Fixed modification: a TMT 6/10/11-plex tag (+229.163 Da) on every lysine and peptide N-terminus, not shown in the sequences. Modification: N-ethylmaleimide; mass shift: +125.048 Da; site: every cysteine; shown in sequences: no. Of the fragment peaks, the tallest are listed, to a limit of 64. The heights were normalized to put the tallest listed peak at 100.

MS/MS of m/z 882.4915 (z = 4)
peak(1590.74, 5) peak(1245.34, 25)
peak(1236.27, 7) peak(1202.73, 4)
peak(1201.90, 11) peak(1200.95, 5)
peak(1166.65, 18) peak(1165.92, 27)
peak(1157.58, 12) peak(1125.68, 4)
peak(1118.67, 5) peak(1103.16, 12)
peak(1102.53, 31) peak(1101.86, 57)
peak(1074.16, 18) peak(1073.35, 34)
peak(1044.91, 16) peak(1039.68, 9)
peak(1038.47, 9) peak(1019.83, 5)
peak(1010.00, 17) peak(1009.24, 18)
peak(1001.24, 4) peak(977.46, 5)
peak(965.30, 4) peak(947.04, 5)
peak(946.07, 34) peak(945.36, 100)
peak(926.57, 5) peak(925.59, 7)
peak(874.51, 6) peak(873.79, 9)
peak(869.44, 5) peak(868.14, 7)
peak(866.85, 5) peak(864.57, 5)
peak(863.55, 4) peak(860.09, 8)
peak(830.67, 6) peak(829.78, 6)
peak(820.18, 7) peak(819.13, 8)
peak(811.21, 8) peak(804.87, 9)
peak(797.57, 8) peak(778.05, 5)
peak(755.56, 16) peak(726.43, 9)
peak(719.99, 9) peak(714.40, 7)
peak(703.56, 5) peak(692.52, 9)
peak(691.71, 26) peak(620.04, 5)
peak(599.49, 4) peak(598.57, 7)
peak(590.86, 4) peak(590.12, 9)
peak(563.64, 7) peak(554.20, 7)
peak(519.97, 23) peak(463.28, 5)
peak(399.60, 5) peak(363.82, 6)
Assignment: ILAAQAQLSAQGGAQ[Deamidated]PSVEAPAPPRPTATQLTR, 0.15 or ILAAQAQLSAQGGAQPSVEAPAPPRPTATQLTR at M+1, 0.15 or ILAAQAQLSAQGGAQPSVEAPAPPRPTATQ[Deamidated]LTR, 0.05 or none of these, 0.65
Ion assignments for the first candidate:
peak(1590.74, 5)(unknown) peak(1245.34, 25)(y25²⁺)
peak(1236.27, 7)(y25-H2O²⁺) peak(1202.73, 4)(unknown)
peak(1201.90, 11)(y24²⁺) peak(1200.95, 5)(unknown)
peak(1166.65, 18)(unknown) peak(1165.92, 27)(y23²⁺)
peak(1157.58, 12)(y23-NH3²⁺ or y23-H2O²⁺) peak(1125.68, 4)(b9)
peak(1118.67, 5)(unknown) peak(1103.16, 12)(unknown)
peak(1102.53, 31)(unknown) peak(1101.86, 57)(y22²⁺)
peak(1074.16, 18)(unknown) peak(1073.35, 34)(y21²⁺)
peak(1044.91, 16)(y20²⁺) peak(1039.68, 9)(unknown)
peak(1038.47, 9)(b8) peak(1019.83, 5)(unknown)
peak(1010.00, 17)(unknown) peak(1009.24, 18)(unknown)
peak(1001.24, 4)(unknown) peak(977.46, 5)(unknown)
peak(965.30, 4)(unknown) peak(947.04, 5)(unknown)
peak(946.07, 34)(unknown) peak(945.36, 100)(y18²⁺)
peak(926.57, 5)(b7 isotope) peak(925.59, 7)(b7)
peak(874.51, 6)(unknown) peak(873.79, 9)(unknown)
peak(869.44, 5)(y8-H2O) peak(868.14, 7)(unknown)
peak(866.85, 5)(unknown) peak(864.57, 5)(unknown)
peak(863.55, 4)(unknown) peak(860.09, 8)(unknown)
peak(830.67, 6)(y25³⁺) peak(829.78, 6)(unknown)
peak(820.18, 7)(unknown) peak(819.13, 8)(unknown)
peak(811.21, 8)(unknown) peak(804.87, 9)(unknown)
peak(797.57, 8)(b6) peak(778.05, 5)(unknown)
peak(755.56, 16)(b14²⁺) peak(726.43, 9)(b5)
peak(719.99, 9)(b13²⁺) peak(714.40, 7)(unknown)
peak(703.56, 5)(y13²⁺) peak(692.52, 9)(unknown)
peak(691.71, 26)(unknown) peak(620.04, 5)(unknown)
peak(599.49, 4)(unknown) peak(598.57, 7)(b4)
peak(590.86, 4)(unknown) peak(590.12, 9)(unknown)
peak(563.64, 7)(unknown) peak(554.20, 7)(unknown)
peak(519.97, 23)(b8²⁺) peak(463.28, 5)(unknown)
peak(399.60, 5)(unknown) peak(363.82, 6)(unknown)

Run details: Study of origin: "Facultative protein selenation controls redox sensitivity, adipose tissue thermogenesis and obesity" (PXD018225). Organism: Mus musculus. The protein sample was treated with trypsin for digestion. MS2 spectra: CID, acquired on LTQ Orbitrap Velos. The fragment scans are low resolution (about ±0.5 m/z).